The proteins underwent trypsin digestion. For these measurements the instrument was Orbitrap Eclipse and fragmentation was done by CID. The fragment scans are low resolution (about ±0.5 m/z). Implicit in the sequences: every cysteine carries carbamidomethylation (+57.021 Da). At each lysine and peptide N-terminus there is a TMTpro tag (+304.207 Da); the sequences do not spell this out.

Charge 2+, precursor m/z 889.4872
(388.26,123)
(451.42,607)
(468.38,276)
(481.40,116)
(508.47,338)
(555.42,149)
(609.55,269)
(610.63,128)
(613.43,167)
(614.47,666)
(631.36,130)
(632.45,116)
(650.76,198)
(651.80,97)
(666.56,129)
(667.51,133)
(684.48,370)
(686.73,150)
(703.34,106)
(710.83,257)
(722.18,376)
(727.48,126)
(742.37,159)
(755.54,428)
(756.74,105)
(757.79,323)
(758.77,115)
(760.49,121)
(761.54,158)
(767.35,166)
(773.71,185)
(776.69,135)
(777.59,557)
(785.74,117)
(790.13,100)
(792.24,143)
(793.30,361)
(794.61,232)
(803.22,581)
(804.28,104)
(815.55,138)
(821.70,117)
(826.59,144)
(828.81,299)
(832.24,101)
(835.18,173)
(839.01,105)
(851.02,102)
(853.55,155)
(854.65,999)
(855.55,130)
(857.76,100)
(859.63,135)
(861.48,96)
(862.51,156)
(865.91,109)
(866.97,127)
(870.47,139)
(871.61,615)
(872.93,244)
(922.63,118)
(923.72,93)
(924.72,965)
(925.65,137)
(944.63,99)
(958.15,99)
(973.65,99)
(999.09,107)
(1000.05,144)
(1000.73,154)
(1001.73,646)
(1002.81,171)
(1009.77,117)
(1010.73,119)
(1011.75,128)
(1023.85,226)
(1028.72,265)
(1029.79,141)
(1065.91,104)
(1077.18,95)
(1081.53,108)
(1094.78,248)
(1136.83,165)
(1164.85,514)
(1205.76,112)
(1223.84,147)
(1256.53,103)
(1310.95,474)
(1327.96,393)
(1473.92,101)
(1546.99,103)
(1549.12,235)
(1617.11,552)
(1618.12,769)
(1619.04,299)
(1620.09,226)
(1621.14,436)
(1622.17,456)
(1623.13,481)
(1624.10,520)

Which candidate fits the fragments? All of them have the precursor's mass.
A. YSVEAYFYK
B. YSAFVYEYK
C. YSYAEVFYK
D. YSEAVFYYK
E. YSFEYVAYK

Option D, YSEAVFYYK. Matched b and y fragment ions: 11 for A, 10 for B, 9 for C, 16 for D and 8 for E.

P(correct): 0.99
Fragment assignments:
- b5, 854.65
- y4, 924.72
- y2, 614.47
- b6, 1001.73
- y1, 451.42
- y3, 777.59
- b7, 1164.85
- y8, 1310.95
- b4, 755.54
- b8, 1327.96
- b3, 684.48
- b1, 468.38
- y6, 1094.78
- y5, 1023.85
- b6 isotope, 1002.81
- b2, 555.42
- y7, 1223.84
- y4 isotope, 925.65
- b5 isotope, 855.55
- b3-H2O, 666.56
- b4 isotope, 756.74